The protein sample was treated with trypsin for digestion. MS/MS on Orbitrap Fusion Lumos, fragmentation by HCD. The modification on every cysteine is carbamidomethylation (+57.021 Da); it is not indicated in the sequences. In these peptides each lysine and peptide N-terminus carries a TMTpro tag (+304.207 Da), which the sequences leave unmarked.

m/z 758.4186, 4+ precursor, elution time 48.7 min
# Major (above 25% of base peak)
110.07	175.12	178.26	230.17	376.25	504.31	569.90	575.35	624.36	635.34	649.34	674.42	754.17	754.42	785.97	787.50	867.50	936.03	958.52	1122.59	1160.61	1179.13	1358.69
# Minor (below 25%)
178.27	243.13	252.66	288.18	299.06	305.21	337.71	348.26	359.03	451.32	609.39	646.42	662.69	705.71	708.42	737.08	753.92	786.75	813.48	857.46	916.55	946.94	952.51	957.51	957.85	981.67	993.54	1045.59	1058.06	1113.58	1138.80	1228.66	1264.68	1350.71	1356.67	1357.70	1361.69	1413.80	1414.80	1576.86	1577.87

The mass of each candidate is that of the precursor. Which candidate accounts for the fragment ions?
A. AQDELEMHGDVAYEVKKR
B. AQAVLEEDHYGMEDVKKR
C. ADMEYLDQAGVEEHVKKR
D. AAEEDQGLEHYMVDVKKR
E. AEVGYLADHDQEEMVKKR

Option B. Matched b and y fragment ions: 6 for A, 24 for B, 5 for C, 5 for D and 5 for E.

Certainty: 99%
Peak annotations:
  575.35 b3
  674.42 b4
  785.97 y8^2+
  867.50 y9^2+
  1160.61 b8
  110.07 imm. H
  569.90 y4^2+
  624.36 y10^3+
  504.31 b2
  936.03 y10^2+
  1179.13 y14^2+
  787.50 b5
  649.34 b9^2+
  754.17 prec-17^4+
  754.42 prec-17^4+ M+1
  175.12 y1
  376.25 b1
  1122.59 y13^2+
  993.54 y11^2+
  916.55 b6
  1058.06 y12^2+
  1113.58 y13-18^2+
  1045.59 b7
  305.21 cleaved tag
  753.92 prec-18^4+
  1138.80 y4
  243.13 int LE
  662.69 y11^3+
  946.94 b14^2+
  1228.66 y15^2+
  348.26 a1
  646.42 a4
  705.71 y12^3+